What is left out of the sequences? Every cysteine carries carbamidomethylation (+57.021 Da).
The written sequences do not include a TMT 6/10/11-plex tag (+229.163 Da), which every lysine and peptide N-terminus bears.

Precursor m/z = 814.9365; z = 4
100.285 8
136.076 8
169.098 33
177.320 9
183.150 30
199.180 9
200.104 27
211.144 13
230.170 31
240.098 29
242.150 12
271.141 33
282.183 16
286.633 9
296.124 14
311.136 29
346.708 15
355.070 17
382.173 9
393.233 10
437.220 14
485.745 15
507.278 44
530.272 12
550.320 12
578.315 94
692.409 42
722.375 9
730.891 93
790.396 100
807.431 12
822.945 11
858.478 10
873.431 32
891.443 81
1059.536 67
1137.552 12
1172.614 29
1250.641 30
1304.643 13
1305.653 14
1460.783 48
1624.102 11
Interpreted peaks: [(692.409, "y3 +CKR"), (346.708, "y3 2+"), (807.431, "y4 +D"), (1137.552, "y7 +TND"), (1250.641, "y8 +L"), (1460.783, "y10 +PL"), (730.891, "y10 2+"), (822.945, "y12 2+ +AL"), (858.478, "y13 2+ +A"), (393.233, "b1 +Y"), (507.278, "b2 +N"), (578.315, "b3 +A"), (790.396, "b5 +PD"), (891.443, "b6 +T"), (1059.536, "b8 +PA"), (1172.614, "b9 +L"), (722.375, "y10-NH3 2+"), (873.431, "b6-H2O"), (550.320, "a3"), (169.098, "internal AP"), (183.150, "internal LP-CO"), (200.104, "internal QA"), (211.144, "internal LP"), (242.150, "internal LQ"), (271.141, "internal QAA"), (282.183, "internal PAL"), (136.076, "imm Y"), (230.170, "cleaved tag")]
Peptide candidates:
#1 YNAPDTPALLQQAALPLLTNDDCKR - almost certain
Modified residues: only the fixed ones
Calculated monoisotopic mass: 3255.7327 Da
Mass error: -4.9 ppm
Cleavages seen: 14 of 24
From protein: chymotrypsin (ctrb.1, Q7SX97)
Species: Danio rerio

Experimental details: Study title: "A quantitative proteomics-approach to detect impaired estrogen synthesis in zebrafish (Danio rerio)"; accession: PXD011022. The origin of the sample is Danio rerio. Sample details: material: liver; time: 21 days exposure. Proteolytic enzyme: trypsin. Measured on Q Exactive.